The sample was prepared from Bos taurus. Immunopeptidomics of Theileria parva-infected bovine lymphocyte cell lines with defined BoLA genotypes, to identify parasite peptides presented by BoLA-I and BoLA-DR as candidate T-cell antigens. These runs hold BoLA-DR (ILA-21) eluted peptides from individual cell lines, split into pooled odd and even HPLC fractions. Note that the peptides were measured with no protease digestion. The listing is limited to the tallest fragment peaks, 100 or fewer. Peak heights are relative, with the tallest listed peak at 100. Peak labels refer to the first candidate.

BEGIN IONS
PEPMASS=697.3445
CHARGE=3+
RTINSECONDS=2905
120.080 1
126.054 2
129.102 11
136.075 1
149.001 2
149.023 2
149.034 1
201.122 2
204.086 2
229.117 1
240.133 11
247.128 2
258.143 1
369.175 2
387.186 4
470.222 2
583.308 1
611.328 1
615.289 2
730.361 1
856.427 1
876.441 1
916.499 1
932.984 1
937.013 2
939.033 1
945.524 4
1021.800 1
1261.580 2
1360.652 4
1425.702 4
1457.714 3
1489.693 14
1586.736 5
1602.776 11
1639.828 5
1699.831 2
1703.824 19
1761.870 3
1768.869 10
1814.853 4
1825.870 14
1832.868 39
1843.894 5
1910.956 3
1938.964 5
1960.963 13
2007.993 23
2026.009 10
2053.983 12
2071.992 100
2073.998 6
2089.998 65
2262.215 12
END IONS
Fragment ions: 247.128 (y2); 1261.580 (y10); 1360.652 (y11); 1489.693 (y12); 1602.776 (y13); 1703.824 (y14); 1832.868 (y15); 1960.963 (y16); 258.143 (b2); 387.186 (b3); 730.361 (b6); 1843.894 (b15); 229.117 (y2-H2O); 1425.702 (y12-CH4SO); 1639.828 (y14-CH4SO); 1768.869 (y15-CH4SO); 1814.853 (y15-H2O); 240.133 (b2-H2O); 369.175 (b3-H2O); 470.222 (b4-H2O); 583.308 (b5-H2O); 1825.870 (b15-H2O); 1938.964 (b16-H2O); 2089.998 (precursor); 120.080 (immonium F)
Peptide: EKETIEVFM(+15.99)RSSFKDID (confidence 0.99)
Elemental formula: C91H144N22O32S
Calculated monoisotopic mass: 2089.0038 Da
Precursor error: +3.8 ppm
Intensity explained: 53%
Organism: Bos taurus
Neutral mass: 2089.012 Da